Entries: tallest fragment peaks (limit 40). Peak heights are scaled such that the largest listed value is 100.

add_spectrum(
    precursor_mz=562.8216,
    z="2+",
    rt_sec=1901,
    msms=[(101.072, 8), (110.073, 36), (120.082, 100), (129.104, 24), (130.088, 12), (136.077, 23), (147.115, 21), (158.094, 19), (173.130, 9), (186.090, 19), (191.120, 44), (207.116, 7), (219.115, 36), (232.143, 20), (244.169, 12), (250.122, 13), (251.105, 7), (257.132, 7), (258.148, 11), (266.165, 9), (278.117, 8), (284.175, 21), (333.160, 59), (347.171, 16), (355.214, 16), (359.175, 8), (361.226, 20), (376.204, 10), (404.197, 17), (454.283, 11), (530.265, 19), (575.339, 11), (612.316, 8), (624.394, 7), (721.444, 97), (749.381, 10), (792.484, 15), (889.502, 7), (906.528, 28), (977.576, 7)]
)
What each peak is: 110.073: H immonium, 120.082: F immonium, 129.104: y1-H2O, 130.088: y1-NH3, 147.115: y1, 158.094: internal AN-CO, 186.090: internal AN, 191.120: a2, 219.115: b2, 266.165: y2-H2O, 284.175: y2, 333.160: b3, 355.214: y3, 361.226: y7^2+, 376.204: a4, 404.197: b4, 454.283: y4, 575.339: internal PAVVAH, 624.394: y6, 721.444: y7, 792.484: y8, 889.502: y9-NH3, 906.528: y9
Candidate: FANAPAVVAHK
Match confidence: 99%
Other contenders: none close
Modified residues: none; Monoisotopic mass: 1123.6138 Da; Error: +13.2 ppm; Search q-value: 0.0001; Precursor neutral mass: 1123.629 Da

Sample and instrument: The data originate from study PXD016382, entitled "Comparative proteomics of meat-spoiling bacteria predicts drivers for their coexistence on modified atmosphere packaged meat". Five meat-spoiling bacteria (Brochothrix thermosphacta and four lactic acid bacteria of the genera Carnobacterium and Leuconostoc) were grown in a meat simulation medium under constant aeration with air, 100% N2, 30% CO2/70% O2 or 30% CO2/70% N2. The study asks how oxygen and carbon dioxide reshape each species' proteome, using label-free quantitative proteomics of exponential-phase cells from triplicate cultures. The digesting enzyme was trypsin. Note that the data were acquired on Q Exactive HF-X with HCD fragmentation.